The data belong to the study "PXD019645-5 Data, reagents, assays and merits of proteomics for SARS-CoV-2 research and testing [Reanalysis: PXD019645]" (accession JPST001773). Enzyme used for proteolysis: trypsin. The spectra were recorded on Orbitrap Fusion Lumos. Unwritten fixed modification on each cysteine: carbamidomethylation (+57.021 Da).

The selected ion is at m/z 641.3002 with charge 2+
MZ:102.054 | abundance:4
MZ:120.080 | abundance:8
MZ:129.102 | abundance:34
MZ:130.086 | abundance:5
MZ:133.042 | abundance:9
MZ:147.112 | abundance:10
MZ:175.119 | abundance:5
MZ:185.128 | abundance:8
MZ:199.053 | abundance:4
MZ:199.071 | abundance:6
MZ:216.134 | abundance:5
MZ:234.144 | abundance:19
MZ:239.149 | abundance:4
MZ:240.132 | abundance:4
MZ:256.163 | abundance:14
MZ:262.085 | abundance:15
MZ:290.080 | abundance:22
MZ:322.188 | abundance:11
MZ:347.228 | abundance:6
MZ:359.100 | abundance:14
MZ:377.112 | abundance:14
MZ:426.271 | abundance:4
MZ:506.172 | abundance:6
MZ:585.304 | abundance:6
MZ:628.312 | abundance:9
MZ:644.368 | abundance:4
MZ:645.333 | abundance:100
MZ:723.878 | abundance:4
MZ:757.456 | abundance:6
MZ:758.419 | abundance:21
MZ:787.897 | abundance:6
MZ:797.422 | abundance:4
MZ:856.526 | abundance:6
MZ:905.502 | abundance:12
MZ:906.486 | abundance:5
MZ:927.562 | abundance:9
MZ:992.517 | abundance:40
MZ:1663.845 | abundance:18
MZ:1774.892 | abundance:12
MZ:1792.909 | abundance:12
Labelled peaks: 645.333 -> y5; 992.517 -> y8; 290.080 -> b2; 758.419 -> y6; 262.085 -> a2; 359.100 -> b3-H2O; 377.112 -> b3; 322.188 -> y2; 628.312 -> y5-NH3; 133.042 -> a1; 120.080 -> F immonium; 506.172 -> b4-H2O; 175.119 -> y1; 102.054 -> E immonium
Candidate: CESFLPPEFR (prob. 99%)
PTMs: only the fixed ones; Theoretical neutral mass: 1280.5860 Da; Share of listed intensity explained: 55%; Cleavages seen: 6 of 9; Measured neutral mass: 1280.586 Da